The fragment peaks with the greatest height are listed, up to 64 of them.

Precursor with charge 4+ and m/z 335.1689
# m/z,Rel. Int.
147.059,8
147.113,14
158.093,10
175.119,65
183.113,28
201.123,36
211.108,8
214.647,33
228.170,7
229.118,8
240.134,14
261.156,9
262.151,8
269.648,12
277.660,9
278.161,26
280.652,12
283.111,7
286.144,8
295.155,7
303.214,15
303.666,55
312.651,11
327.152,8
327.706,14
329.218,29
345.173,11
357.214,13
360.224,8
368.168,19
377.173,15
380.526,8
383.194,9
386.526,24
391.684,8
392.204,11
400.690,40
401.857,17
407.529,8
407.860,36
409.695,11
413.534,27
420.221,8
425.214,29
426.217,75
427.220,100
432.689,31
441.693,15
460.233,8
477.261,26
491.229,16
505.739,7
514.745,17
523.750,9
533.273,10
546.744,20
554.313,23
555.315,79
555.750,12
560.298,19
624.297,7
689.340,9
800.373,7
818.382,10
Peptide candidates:
#1 VKEVEEM(ox)C(pam)KR (90%)
PTMs: oxidation on M7 and propionamide on C8; Formula: C54H96N16O19S2; Theoretical neutral mass: 1336.6479 Da; Precursor error: -1.1 ppm; Matched intensity: 34%; Cleavages seen: 9 of 9; Precursor neutral mass: 1336.646 Da
What each peak is:
m/z 175.119: y_1
m/z 303.214: y_2
m/z 477.261: y_3
m/z 624.297: y_4
m/z 312.651: y_4^2
m/z 377.173: y_5^2
m/z 441.693: y_6^2
m/z 491.229: y_7^2
m/z 555.750: y_8^2
m/z 413.534: y_9^3
m/z 228.170: b_2
m/z 357.214: b_3
m/z 158.093: y_1-NH3
m/z 460.233: y_3-NH3
m/z 560.298: y_4-CH4SO
m/z 280.652: y_4-CH4SO^2
m/z 689.340: y_5-CH4SO
m/z 345.173: y_5-CH4SO^2
m/z 368.168: y_5-H2O^2
m/z 818.382: y_6-CH4SO
m/z 409.695: y_6-CH4SO^2
m/z 432.689: y_6-H2O^2
m/z 523.750: y_8-CH4SO^2
m/z 546.744: y_8-H2O^2
m/z 329.218: a_3

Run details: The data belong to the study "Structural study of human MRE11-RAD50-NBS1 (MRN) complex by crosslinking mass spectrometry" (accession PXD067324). Sampled organism(s): Homo sapiens. MRN (Expi293F) with 80 bp dsDNA, ATP and ATM crosslinked with BS3, SDS-PAGE, in-gel trypsin digestion, C18 StageTips; EASY-nLC 1200 55 cm C18 column, Orbitrap Exploris 480 DDA top10, stepped HCD; xiSEARCH crosslink search. Sample conditions: material: purified recombinant MRN complex with ATM and DNA; strain: Expi293F (expression host); treatment: BS3 crosslinking with 80 bp dsDNA, ATP and ATM; extract: in-gel trypsin digest. The peptides come from proteins digested with trypsin. Instrument for these spectra: Orbitrap Exploris 480. Charge deconvolution was applied to those fragments whose charge was readable.